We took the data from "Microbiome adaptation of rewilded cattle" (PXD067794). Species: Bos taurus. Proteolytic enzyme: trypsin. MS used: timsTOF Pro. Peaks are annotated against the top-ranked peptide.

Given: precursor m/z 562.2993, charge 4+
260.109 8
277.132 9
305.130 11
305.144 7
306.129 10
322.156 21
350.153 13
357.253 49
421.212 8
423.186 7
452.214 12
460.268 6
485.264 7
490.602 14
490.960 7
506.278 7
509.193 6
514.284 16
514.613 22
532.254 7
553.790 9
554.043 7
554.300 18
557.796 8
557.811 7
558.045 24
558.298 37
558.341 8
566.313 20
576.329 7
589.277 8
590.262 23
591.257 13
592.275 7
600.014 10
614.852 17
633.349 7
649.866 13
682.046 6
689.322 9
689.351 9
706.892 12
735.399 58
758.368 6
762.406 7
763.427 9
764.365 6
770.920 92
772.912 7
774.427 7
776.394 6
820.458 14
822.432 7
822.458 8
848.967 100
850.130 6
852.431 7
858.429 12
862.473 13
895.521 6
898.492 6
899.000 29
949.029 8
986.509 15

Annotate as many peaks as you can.
| m/z | ion |
|---|---|
| 357.253 | y3 +PLK |
| 858.429 | y7 |
| 986.509 | y8 +K |
| 557.811 | y9^2+ +K |
| 649.866 | y11^2+ +AI |
| 706.892 | y12^2+ +N |
| 735.399 | y13^2+ +G |
| 490.602 | y13^3+ |
| 770.920 | y14^2+ +A |
| 514.284 | y14^3+ |
| 820.458 | y15^2+ +V |
| 848.967 | y16^2+ +G |
| 566.313 | y16^3+ |
| 898.492 | y17^2+ +V |
| 949.029 | y18^2+ +T |
| 350.153 | b2 +WY |
| 762.406 | y14-17^2+ |
| 532.254 | b4-18 |
| 589.277 | b5-18 |
| 322.156 | a2 |
| 557.796 | p-18^4+ |
| 558.045 | p-17^4+ |
| 421.212 | int YTVG |
| 514.613 | y14^3+ isotope |
| 558.298 | p-17^4+ isotope |

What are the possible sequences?
- WYTVGVAGNAIKKEEQDPLK (confidence 0.99)

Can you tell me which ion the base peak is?
The annotation at m/z 848.967 is y16^2+, which stands for the last 16 residues (GVAGNAIKKEEQDPLK), charge 2+.

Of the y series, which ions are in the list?
y3, y7, y8, y9, y11, y12, y13, y14, y15, y16, y17 and y18.

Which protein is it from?
Lipocalin 2 (LCN2, E1B6Z6), residues 68 to 87.

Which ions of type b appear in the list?
b2.